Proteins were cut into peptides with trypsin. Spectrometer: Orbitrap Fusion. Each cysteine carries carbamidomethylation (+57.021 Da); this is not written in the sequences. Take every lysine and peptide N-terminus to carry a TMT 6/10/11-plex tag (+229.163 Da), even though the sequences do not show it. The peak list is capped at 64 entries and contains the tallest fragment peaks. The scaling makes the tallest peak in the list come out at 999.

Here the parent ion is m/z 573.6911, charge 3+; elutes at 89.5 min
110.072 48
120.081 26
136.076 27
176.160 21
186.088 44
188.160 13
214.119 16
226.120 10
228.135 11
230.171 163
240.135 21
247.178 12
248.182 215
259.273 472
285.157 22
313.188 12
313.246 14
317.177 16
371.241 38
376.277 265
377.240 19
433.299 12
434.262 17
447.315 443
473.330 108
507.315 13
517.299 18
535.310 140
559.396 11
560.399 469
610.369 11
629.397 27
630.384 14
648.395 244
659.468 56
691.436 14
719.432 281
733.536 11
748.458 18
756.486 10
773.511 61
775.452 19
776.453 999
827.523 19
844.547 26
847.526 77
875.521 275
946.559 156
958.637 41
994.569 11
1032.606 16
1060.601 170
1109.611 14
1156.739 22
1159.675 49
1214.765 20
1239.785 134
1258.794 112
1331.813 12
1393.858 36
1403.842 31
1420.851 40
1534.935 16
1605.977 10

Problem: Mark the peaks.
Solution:
376.28 y1
447.32 y2
560.40 y3
659.47 y4
773.51 y5
844.55 y6
377.24 b1
434.26 b2
535.31 b3
648.40 b4
719.43 b5
776.45 b6
875.52 b7
946.56 b8
1060.60 b9
1159.68 b10
756.49 y5-NH3
827.52 y6-NH3
517.30 b3-H2O
630.38 b4-H2O
507.32 a3
691.44 a5
748.46 a6
847.53 a7
1032.61 a9
186.09 int(AN)
214.12 int(NV)
228.14 int(AGV)
285.16 int(VAN)
120.08 immonium F
230.17 cleaved tag

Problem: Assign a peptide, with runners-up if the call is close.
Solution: FGTIAGVANVLAK [99%]

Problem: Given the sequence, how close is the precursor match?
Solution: The m/z calculates to 573.6905, so the error is +1.1 ppm.

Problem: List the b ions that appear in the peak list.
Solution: b1, b2, b3, b4, b5, b6, b7, b8, b9 and b10.